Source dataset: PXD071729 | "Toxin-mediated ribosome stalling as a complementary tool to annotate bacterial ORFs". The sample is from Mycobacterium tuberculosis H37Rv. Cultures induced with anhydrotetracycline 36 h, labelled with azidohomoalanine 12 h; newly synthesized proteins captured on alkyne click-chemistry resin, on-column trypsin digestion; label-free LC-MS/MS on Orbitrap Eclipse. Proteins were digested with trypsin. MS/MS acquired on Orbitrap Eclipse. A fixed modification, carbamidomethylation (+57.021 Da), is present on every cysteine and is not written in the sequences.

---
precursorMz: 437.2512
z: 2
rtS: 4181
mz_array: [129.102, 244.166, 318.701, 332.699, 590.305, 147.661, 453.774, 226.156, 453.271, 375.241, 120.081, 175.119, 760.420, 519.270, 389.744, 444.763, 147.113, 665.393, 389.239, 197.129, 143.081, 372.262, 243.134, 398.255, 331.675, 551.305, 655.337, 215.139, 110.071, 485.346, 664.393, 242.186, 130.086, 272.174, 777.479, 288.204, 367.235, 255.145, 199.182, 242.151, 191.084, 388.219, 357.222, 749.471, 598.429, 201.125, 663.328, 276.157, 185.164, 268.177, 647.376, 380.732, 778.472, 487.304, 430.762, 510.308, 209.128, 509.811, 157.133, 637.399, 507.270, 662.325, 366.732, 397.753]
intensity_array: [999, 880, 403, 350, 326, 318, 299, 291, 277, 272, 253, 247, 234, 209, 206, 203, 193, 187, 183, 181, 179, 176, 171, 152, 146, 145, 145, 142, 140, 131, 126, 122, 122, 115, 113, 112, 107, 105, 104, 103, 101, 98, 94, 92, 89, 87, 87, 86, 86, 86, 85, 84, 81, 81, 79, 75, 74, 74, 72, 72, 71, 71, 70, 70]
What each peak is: 590.305 is y5 | 175.119 is y1 | 760.420 is y7 | 519.270 is y4 | 272.174 is y2 | 255.145 is y2-17
Peptide: LGLAGW[Trp->Kynurenin]PR
Estimated confidence: uncertain